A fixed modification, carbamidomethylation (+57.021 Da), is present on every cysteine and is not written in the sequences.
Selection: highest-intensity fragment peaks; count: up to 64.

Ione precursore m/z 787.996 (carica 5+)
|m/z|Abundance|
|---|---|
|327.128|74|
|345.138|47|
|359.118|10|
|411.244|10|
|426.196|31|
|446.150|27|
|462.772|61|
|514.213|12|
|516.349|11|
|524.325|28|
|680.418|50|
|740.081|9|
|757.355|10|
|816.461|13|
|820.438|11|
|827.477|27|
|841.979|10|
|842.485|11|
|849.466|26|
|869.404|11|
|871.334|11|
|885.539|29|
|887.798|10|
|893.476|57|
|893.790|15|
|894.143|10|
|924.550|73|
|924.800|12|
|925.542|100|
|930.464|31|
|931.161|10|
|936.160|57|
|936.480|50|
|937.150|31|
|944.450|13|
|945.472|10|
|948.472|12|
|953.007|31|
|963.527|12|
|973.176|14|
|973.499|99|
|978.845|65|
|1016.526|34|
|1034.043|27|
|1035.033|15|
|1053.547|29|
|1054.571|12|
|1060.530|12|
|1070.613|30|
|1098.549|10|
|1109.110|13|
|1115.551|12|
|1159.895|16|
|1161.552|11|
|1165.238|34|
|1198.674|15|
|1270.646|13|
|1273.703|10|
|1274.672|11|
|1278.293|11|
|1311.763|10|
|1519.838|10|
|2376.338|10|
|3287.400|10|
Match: DQTVSDNELQEMSNQGSKYVNKEIQNAVNGVKQIK - good
Mods: none; Calculated mass: 3934.9331 Da; Matched intensity: 34%; Cleavages seen: 13 of 34; Protein: Clusterin (CLU, P10909); Protein positions: 23-57; Species: Homo sapiens; Measured neutral mass: 3934.944 Da; Order not shown by the fragments: D1-T3, V4-E8, E11-M12, N14-Q15, G16-V20, N21-E23, N26-A27, V28-V31, K32-K35
Fragment matches:
ion	m/z
b3-H2O	327.128
y26+++	978.845
y25+++	936.160
b3	345.138
y27+++	1016.526
b4-H2O	426.196
y10	1070.613
y8	885.539
internal-SDNE	446.150
y23+++	849.466
y11	1198.674
y20++	1109.110
b5-NH3	514.213
y15++ isotope	842.485
y22+++	820.438
b8-H2O	871.334
y4	516.349
y12	1311.763
y15++	841.979
y23++	1273.703
internal-DNE	359.118

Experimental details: Sample species: Homo sapiens. Dissociation method: HCD.